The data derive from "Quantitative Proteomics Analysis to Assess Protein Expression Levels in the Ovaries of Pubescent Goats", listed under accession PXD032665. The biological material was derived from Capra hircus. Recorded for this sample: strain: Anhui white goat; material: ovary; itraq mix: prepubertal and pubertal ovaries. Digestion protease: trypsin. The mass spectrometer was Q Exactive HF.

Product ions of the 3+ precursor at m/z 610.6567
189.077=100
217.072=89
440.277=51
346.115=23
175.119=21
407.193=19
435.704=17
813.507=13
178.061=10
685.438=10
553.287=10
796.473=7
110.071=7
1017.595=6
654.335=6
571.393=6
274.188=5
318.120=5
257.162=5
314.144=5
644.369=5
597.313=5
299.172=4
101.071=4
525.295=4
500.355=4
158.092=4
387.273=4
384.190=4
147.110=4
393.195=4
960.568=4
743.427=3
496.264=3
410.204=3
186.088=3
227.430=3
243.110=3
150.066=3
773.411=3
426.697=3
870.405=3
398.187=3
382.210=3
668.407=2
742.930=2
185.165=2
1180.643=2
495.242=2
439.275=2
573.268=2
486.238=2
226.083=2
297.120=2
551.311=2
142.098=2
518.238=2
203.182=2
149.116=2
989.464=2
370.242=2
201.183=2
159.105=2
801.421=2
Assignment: (+304.21)-HGEYGFQNALIVR with a sodium ion in place of a proton (+21.982 Da) (unlocalised)
ID confidence: probable, 90%
Measured neutral mass: 1828.948 Da
Labelled peaks: y(1) (175.12), b(4)^2 (407.19), b(5)^2 (435.70), y(7) (813.51), y(6) (685.44), y(7)-NH3 (796.47), imm H (110.07), y(9) (1017.60), y(5) (571.39), y(2) (274.19), y(2)-NH3 (257.16), int(QNA) (314.14), int(NAL) (299.17), imm Q (101.07), y(4) (500.36), y(1)-NH3 (158.09), y(3) (387.27), y(8) (960.57), b(5)-H2O^2 (426.70), b(5) (870.41), b(4)-H2O^2 (398.19), y(6)-NH3 (668.41), y(10) (1180.64), b(7)^2 (573.27), y(3)-NH3 (370.24)